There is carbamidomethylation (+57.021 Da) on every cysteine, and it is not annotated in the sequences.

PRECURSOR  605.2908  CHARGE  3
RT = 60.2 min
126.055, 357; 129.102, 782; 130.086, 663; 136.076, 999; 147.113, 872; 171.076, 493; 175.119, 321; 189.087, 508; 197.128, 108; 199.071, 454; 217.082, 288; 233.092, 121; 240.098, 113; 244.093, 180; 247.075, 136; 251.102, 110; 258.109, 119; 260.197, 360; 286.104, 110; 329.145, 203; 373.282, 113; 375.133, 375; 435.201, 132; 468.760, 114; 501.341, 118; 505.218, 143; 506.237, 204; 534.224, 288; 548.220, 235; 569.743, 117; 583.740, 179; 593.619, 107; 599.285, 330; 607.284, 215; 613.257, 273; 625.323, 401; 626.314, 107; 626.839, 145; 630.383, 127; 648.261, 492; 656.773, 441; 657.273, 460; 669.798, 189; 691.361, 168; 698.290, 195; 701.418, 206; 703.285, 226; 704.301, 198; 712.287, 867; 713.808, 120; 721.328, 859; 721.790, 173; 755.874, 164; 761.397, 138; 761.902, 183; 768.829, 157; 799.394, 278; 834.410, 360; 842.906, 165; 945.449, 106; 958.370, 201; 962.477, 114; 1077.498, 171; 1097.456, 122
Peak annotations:
ion	m/z
y1	147.113
y2	260.197
y3	373.282
y4	501.341
y5	630.383
y6	701.418
y10 2+	626.839
y11 2+	691.361
y12 2+	755.874
y13 2+	799.394
y14 2+	842.906
b2	217.082
b11 2+	657.273
y1-H2O	129.102
y1-NH3	130.086
y14-NH3 2+	834.410
b2-H2O	199.071
b3-H2O	286.104
b8-H2O	958.370
b9-H2O 2+	548.220
b10-H2O 2+	583.740
b11-H2O 2+	648.261
b12-H2O 2+	712.287
b13-H2O 2+	768.829
a2	189.087
precursor-H2O 3+	599.285
internal-EQ-H2O	240.098
internal-EQ	258.109
internal-AEQ	329.145
ID: ESSEEEREHAEQLIK
Chance of being right: 99%
Modified residues: none; Chemical formula: C74H120N22O31; Error: +0.9 ppm; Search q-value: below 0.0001; Precursor neutral mass: 1812.851 Da; Residues the ladder does not order: E6-H9

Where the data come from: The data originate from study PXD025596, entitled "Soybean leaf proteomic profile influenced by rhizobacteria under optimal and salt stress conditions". Sample organism: Glycine max. Experimental condition: material: leaf; setting: growth chamber, vermiculite; time: 28 days after planting. Proteins were subjected to digestion with trypsin. MS instrument: Q Exactive HF.